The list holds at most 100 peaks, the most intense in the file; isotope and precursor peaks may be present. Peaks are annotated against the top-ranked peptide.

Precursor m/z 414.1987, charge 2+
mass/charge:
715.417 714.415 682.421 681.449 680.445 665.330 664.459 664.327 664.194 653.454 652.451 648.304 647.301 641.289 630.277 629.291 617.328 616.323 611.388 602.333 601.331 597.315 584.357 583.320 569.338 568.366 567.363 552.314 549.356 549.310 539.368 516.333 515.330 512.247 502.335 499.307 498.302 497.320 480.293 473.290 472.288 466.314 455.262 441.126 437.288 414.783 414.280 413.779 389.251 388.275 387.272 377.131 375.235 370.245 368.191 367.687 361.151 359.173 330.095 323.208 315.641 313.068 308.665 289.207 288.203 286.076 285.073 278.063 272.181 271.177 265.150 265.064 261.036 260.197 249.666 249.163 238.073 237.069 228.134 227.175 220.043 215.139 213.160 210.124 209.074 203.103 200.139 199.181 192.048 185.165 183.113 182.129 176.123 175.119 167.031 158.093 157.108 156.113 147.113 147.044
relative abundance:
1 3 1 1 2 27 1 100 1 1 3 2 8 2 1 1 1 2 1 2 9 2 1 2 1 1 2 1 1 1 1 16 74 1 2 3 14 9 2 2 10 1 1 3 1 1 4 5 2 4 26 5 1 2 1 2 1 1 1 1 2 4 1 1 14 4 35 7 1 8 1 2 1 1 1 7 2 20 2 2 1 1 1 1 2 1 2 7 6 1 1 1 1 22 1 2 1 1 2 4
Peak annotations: 175.119 y1 +R; 387.272 y3 +LV; 515.330 y5 +AG; 664.327 y6 +C[+45.9877]; 313.068 b2 +YC[+45.9877]; 441.126 b4 +AG; 157.108 y1-18; 158.093 y1-17; 370.245 y3-17; 498.302 y5-17; 647.301 y6-17; 285.073 a2; 185.165 internal LV-28; 213.160 internal LV; 278.063 internal C[+45.9877]AG; 176.123 y1 13C; 286.076 a2 13C; 388.275 y3 13C; 499.307 y5-17 13C; 516.333 y5 13C; 648.304 y6-17 13C; 665.330 y6 13C
Proposed sequence: YC[+45.9877]AGLVR
P(correct): 75%
Alternatives: YC[+45.9877]AGVLR (confidence 10%)
Precursor neutral mass: 826.383 Da

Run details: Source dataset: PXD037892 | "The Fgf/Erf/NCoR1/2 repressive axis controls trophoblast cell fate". Organism: Mus musculus. Experimental condition: strain: TSGFP trophoblast stem cell line; material: trophoblast stem cells; genotype: Tbl1x-3xFlag overexpression; treatment: PD0325901; dose: 3 µM; extract: anti-FLAG co-immunoprecipitation of nuclear extract, on-bead digest; method: Orbitrap Fusion Lumos. Enzymatic digestion was performed using trypsin. These are HCD spectra.